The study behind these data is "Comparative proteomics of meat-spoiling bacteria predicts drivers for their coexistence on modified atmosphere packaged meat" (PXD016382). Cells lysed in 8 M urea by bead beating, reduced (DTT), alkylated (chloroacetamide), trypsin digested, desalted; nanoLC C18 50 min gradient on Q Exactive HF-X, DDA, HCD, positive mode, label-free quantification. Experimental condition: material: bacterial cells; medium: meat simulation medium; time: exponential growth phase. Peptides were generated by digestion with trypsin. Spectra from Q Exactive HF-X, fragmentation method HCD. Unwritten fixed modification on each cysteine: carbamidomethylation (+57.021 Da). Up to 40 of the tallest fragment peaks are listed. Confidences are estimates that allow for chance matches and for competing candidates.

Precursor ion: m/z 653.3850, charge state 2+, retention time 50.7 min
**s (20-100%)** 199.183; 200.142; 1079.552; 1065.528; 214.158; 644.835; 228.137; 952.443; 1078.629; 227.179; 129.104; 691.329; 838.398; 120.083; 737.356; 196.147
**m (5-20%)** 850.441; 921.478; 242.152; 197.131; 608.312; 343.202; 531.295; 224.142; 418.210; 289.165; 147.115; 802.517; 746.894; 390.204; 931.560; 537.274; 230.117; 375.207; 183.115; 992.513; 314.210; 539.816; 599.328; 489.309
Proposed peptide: NIFETVIKVDK, probability 99%
Modified residues: none; Explained intensity: 30%; Cleavages seen: 5 of 10; Measured neutral mass: 1304.755 Da
Peak identities:
120.083,imm(F)
129.104,y1-H2O
147.115,y1
200.142,a2
228.137,b2
314.210,internal TVI
343.202,y3-H2O
375.207,b3
489.309,y4
539.816,y9 2+
802.517,y7
931.560,y8
1078.629,y9